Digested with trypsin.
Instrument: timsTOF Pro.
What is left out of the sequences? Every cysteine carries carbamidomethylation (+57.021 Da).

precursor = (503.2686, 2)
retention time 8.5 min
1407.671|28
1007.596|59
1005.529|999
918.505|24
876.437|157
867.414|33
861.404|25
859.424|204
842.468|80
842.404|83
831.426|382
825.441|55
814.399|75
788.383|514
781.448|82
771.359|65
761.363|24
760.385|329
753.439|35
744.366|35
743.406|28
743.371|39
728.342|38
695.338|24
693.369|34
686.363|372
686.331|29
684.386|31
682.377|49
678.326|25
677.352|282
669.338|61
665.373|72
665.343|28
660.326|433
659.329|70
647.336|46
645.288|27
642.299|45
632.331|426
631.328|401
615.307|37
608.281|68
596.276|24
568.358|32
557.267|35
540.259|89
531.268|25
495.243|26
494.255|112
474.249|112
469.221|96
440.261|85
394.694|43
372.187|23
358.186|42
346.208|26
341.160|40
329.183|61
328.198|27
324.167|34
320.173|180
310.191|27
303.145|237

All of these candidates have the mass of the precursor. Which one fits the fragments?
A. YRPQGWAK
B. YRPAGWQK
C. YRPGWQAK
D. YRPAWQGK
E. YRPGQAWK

Option: C; peptide: YRPGWQAK. Counting the matched b and y ions gives 6 for A, 4 for B, 9 for C, 4 for D and 5 for E.

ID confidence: confident, 99%
Ions assigned: 1005.529 (p), 788.383 (b(6)), 660.326 (b(5)), 632.331 (a(5)), 831.426 (a(7)), 686.363 (y(6)), 760.385 (a(6)), 303.145 (b(2)-NH3), 859.424 (b(7)), 320.173 (b(2)), 474.249 (b(4)), 494.255 (p-H2O²⁺), 469.221 (internal PGWQ), 540.259 (internal PGWQA), 842.404 (b(7)-NH3), 842.468 (y(7)), 771.359 (b(6)-NH3), 329.183 (y(3)-NH3), 669.338 (y(6)-NH3), 825.441 (y(7)-NH3), 394.694 (b(6)²⁺), 341.160 (internal PGW), 328.198 (y(3)-H2O), 346.208 (y(3))